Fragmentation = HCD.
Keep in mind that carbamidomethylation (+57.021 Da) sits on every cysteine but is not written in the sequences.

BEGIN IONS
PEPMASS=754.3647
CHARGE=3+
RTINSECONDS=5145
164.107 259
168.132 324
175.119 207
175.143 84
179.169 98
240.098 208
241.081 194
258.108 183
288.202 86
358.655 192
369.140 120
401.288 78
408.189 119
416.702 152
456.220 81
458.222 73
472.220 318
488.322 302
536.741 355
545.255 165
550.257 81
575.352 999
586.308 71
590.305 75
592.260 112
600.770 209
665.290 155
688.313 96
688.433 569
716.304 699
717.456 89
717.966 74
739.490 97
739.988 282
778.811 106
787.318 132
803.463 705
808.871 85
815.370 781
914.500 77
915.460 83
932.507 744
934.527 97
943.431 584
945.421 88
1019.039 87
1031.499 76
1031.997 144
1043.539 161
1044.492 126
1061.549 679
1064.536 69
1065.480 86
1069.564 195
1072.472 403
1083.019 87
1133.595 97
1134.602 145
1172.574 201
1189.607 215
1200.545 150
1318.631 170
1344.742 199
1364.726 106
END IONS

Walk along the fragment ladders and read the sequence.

Since the precursor at m/z 754.3647 has charge 3+, its neutral mass is 2260.072 Da.

Series: y; read from: C-terminus; start: water plus a proton (19.018):
y1 175.119: +156.101 = R
y2 288.202: +113.083 = L/I
y3 401.288: +113.086 = L/I
y4 488.322: +87.034 = S
y5 575.352: +87.030 = S
y6 688.433: +113.081 = L/I
y7 803.463: +115.030 = D
y8 932.507: +129.044 = E
y9 1061.549: +129.042 = E
y10 1189.607: +128.058 = Q
Step from the final y ion to the whole peptide (MH+): 1071.47 = an unread stretch

b series, N-terminal residue first, counted from a proton (1.007):
b? 456.220: +455.213 = an unread stretch
b? 716.304: +260.084 = tentatively E + M, order unknown
b? 815.370: +99.066 = V
b? 943.431: +128.061 = Q
b? 1072.472: +129.041 = E
b? 1200.545: +128.073 = Q

Sequence with mass gaps: (455.213 Da)(260.084 Da)VQEQEEDLSSLLR. Leu and Ile weigh the same, so both are written L.

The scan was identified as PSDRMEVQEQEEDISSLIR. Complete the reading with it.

PSDR weighs 455.213, for the gap of 455.213.
ME weighs 260.083, for the gap of 260.084.
Total: 2260.064 Da calculated, 2260.072 Da from the precursor.

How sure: high
Matched peaks: 575.35 y5, 815.37 b7, 932.51 y8, 803.46 y7, 716.30 b6, 1061.55 y9, 943.43 b8, 688.43 y6, 1072.47 b9, 536.74 b9 2+, 472.22 b8 2+, 488.32 y4, 1189.61 y10, 600.77 b10 2+, 240.10 internal-QE-H2O, 175.12 y1, 1172.57 y10-NH3, 358.66 b6 2+, 258.11 internal-QE, 1043.54 y9-H2O, 665.29 b11 2+, 1200.55 b10, 787.32 b13 2+, 408.19 b7 2+, 592.26 b10-NH3 2+, 778.81 b13-NH3 2+, 688.31 a6, 288.20 y2, 456.22 b4, 401.29 y3, 914.50 y8-H2O, 586.31 y10-H2O 2+